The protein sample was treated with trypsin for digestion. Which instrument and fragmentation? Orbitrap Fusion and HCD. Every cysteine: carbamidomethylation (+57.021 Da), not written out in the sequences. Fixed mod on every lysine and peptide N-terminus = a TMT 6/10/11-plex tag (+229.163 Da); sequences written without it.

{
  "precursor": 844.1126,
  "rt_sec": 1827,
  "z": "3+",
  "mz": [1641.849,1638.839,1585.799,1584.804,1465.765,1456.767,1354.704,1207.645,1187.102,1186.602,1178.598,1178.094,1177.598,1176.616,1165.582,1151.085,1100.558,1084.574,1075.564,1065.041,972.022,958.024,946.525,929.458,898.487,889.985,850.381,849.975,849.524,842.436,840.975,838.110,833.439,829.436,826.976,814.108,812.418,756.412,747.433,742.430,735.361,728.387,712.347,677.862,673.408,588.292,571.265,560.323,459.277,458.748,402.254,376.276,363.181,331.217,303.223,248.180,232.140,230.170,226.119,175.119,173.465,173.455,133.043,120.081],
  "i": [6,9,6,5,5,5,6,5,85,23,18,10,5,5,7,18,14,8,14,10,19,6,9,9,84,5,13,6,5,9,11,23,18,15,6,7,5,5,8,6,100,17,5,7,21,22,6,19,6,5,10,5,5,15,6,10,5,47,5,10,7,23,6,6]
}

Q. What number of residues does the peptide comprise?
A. Peptide length = 18 residues.

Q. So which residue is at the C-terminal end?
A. Arginine, symbol R.

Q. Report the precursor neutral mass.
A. It is 2529.316 Da, since (m/z − 1.00728) × 3 gives that value.

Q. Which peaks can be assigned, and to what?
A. 175.119 y1 +R, 232.140 y2 +G, 363.181 y3 +M, 588.292 y5 +PQ, 735.361 y6 +F, 850.381 y7 +D, 1207.645 y8 +K, 1354.704 y9 +F, 677.862 y9++, 728.387 y10++ +T, 1584.804 y11 +E, 929.458 y13++ +CL, 1065.041 y16++ +GTI, 1100.558 y17++ +A, 331.217 b1 +T, 402.254 b2 +A, 459.277 b3 +G, 560.323 b4 +T, 673.408 b5 +I, 833.439 b6 +C, 946.525 b7 +L, 1075.564 b8 +E, 1176.616 b9 +T, 840.975 b11++ +FK, 898.487 b12++ +D, 972.022 b13++ +F, 1084.574 b15++ +PQ, 1178.598 b17++ +MG, 571.265 y5-NH3, 303.223 a1, 838.110 p-H2O+++, 226.119 PQ internal, 120.081 immonium F, 133.043 immonium C(cam), 230.170 whole tag, 1585.799 y11 M+1

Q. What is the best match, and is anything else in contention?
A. TAGTICLETFKDFPQMGR (99%)